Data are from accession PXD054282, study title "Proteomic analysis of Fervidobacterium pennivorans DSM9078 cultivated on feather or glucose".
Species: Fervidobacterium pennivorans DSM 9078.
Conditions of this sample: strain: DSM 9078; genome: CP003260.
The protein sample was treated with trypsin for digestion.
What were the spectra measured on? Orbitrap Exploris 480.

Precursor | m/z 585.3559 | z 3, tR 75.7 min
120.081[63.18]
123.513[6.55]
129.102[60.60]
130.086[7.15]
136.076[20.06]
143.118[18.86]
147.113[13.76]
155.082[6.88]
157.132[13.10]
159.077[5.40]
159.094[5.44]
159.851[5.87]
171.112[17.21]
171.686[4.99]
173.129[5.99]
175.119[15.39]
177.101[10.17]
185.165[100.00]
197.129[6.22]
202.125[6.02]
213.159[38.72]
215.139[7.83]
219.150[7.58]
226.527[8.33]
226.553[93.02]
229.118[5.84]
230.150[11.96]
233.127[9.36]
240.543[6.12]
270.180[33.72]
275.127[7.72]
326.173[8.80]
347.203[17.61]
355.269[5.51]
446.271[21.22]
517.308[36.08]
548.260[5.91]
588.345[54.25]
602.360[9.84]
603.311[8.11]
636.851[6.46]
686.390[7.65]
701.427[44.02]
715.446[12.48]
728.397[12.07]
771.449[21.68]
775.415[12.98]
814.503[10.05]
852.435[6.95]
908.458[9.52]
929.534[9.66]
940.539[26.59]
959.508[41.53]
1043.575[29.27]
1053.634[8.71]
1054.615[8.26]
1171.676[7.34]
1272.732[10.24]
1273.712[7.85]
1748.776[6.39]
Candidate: LVGIVTKNDILAAVATR, confident
Formula: C78H140N22O23; Precursor mass error: -0.2 ppm; Matched intensity: 50%; Bond coverage: 14 of 16; From protein: Transcriptional regulator, contains C-terminal CBS domains (Ferpe_0932, H9UC00); Position in protein: 122-138
Peak labels:
mz,ion
143.118,internal GI-CO
171.112,internal GI
175.119,y1
185.165,a2
213.159,b2
229.118,internal DI
230.150,internal TK
270.180,b3
347.203,y3
446.271,y4
517.308,y5
588.345,y6
686.390,y13++
701.427,y7
771.449,y15++
814.503,y8
929.534,y9
940.539,b9
1043.575,y10
1053.634,b10
1171.676,y11
1272.732,y12